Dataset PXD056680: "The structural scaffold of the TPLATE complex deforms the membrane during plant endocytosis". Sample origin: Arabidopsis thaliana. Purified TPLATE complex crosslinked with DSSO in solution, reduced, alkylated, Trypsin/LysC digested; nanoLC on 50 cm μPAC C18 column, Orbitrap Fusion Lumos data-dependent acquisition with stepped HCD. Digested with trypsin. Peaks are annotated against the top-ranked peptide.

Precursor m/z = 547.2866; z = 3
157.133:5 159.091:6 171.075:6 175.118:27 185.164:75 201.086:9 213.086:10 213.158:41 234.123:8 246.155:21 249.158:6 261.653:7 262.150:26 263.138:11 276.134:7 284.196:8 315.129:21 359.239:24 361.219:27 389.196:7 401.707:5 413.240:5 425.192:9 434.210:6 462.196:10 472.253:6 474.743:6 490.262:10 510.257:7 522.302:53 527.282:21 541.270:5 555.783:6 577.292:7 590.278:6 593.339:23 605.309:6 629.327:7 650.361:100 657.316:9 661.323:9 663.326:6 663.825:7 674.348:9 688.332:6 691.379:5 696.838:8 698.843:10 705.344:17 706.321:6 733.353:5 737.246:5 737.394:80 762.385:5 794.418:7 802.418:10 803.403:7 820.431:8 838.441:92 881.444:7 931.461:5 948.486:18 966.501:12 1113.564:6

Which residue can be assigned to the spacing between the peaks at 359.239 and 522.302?
Delta = 163.063; match: tyrosine (Y) (residue mass 163.063).

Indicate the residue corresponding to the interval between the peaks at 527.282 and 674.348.
The peaks are 147.066 apart, matching phenylalanine (F) with residue mass 147.068.

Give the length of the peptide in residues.
It has 15 residues.

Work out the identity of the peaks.
y1: 175.118
a2: 185.164
int(AE): 201.086
b2: 213.158
y2: 246.155
y4++: 261.653
int(FQ): 276.134
b3: 284.196
int(AEN): 315.129
y3: 359.239
b4: 413.240
int(AENF): 462.196
y9-H2O++: 474.743
b5-NH3: 510.257
y4: 522.302
b5: 527.282
y5: 593.339
y11-H2O++: 605.309
y6: 650.361
b6-NH3: 657.316
b6: 674.348
y13-H2O++: 705.344
y7: 737.394
y14-NH3++: 762.385
y8-H2O: 820.431
y8: 838.441
y9-H2O: 948.486
y9: 966.501
y10: 1113.564

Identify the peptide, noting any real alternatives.
1. VLAENFQTSGAYIAR (0.99)

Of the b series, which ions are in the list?
b2, b3, b4, b5 and b6.